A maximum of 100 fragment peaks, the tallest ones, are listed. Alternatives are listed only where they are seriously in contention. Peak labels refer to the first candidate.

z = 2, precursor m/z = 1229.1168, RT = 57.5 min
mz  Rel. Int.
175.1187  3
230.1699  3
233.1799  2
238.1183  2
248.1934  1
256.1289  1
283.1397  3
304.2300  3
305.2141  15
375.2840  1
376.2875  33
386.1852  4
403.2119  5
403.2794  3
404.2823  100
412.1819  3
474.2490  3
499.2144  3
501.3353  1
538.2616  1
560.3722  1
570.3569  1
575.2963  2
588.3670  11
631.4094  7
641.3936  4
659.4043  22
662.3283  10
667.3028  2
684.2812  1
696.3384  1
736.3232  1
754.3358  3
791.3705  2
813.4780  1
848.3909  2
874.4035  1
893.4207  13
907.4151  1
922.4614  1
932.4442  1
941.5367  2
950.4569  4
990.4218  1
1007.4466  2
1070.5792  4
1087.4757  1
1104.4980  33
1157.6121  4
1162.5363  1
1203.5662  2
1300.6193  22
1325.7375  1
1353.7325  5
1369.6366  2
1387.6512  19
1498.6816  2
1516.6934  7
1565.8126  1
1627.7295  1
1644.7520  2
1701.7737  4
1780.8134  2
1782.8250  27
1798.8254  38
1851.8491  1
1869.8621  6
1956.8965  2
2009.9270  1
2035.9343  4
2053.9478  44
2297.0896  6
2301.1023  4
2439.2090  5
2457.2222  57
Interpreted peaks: y1 +R at 175.12 | y3 +PM at 403.21 | y4 +A at 474.25 | y5 +T at 575.30 | y6 +S at 662.33 | y7 +E at 791.37 | y9 +DT at 1007.45 | y10 +P at 1104.50 | y11 +V at 1203.57 | y12 +P at 1300.62 | y13 +S at 1387.65 | y14 +E at 1516.69 | y15 +Q at 1644.75 | y16 +G at 1701.77 | y17 +P at 1798.83 | y18 +A at 1869.86 | y19 +S at 1956.90 | y20 +P at 2053.95 | b1 +(+304.21)-V at 404.28 | b2 +P at 501.34 | b3 +S at 588.37 | b4 +A at 659.40 | b6 +PG at 813.48 | b7 +Q at 941.54 | b8 +E at 1070.58 | b9 +S at 1157.61 | b11 +PV at 1353.73 | b13 +PD at 1565.81 | y3-NH3 at 386.19 | y8-H2O at 874.40 | y9-NH3 at 990.42 | y10-NH3 at 1087.48 | y13-H2O at 1369.64 | y14-H2O at 1498.68 | y15-NH3 at 1627.73 | y17-H2O at 1780.81 | y18-H2O at 1851.85 | y20-H2O at 2035.93 | b3-H2O at 570.36 | b4-H2O at 641.39 | a1 at 376.29 | a3 at 560.37 | a4 at 631.41 | a11 at 1325.74 | precursor at 2457.22 | internal PSA-H2O at 238.12 | internal PSA at 256.13 | internal PGQ at 283.14 | internal PGQE at 412.18 | internal PGQES at 499.21 | internal PSAPGQ at 538.26 | tag ion at 305.21
Call: (+304.21)-VPSAPGQESPVPDTESTAPMR - near certain, 99%
Modified residues: a TMTpro tag on the N-terminus
Molecular formula: C98[13C]7H170N26[15N]2O37S
Matched intensity: 85%
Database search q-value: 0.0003
Observed mass: 2456.219 Da

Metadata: Sample species: Rattus norvegicus. Recorded for this sample: material: hippocampus; time: aged (70 weeks old at start); tmt mix: ethanol gavage and water gavage rats; fraction: 15. Proteins were cut into peptides with trypsin. Analysis was carried out on Q Exactive HF.